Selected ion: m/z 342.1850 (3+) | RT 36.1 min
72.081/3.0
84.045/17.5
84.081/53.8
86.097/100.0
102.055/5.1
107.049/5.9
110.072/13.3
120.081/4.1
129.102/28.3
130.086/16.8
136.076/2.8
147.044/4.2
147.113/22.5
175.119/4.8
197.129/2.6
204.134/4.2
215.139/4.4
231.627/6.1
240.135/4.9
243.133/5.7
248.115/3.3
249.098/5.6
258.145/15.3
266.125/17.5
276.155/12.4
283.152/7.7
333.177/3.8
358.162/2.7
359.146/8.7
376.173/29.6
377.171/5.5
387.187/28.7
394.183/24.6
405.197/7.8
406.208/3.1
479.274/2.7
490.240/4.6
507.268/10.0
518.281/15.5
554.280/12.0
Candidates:
1) HQQLLEEK [confident, 99%]
Mass error: -1.7 ppm; Share of listed intensity explained: 84%; Bonds covered: 6 of 7; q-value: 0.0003; Protein: Myosin-10 (Myh10, Q61879); Species: Mus musculus; Neutral mass: 1023.533 Da; Order not shown by the fragments: H1-Q2
Peak identities:
72.081/3.0 (unknown)
84.045/17.5 (Imm-E-H2O)
84.081/53.8 (Imm-K-NH3)
86.097/100.0 (Imm-L/I)
102.055/5.1 (Imm-E)
107.049/5.9 (unknown)
110.072/13.3 (Imm-H)
120.081/4.1 (unknown)
129.102/28.3 (y1-H2O)
130.086/16.8 (y1-NH3)
136.076/2.8 (unknown)
147.044/4.2 (unknown)
147.113/22.5 (y1)
175.119/4.8 (unknown)
197.129/2.6 (unknown)
204.134/4.2 (unknown)
215.139/4.4 (LE-CO internal)
231.627/6.1 (unknown)
240.135/4.9 (unknown)
243.133/5.7 (LE internal)
248.115/3.3 (b2-H2O)
249.098/5.6 (b2-NH3)
258.145/15.3 (y2-H2O)
266.125/17.5 (b2)
276.155/12.4 (y2)
283.152/7.7 (unknown)
333.177/3.8 (unknown)
358.162/2.7 (unknown)
359.146/8.7 (unknown)
376.173/29.6 (b3-H2O)
377.171/5.5 (unknown)
387.187/28.7 (y3-H2O)
394.183/24.6 (b3)
405.197/7.8 (y3)
406.208/3.1 (unknown)
479.274/2.7 (a4)
490.240/4.6 (b4-NH3)
507.268/10.0 (b4)
518.281/15.5 (y4)
554.280/12.0 (unknown)

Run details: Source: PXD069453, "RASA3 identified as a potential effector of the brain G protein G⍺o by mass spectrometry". Source species: Mus musculus. Conditions of this sample: material: whole brain lysate immunoprecipitate; treatment: anti-Gαo IP, GTPγS; dose: 100 µM nucleotide; extract: gel plug in-gel tryptic digest. Enzyme used for proteolysis: trypsin. Acquisition was done on Q Exactive Plus.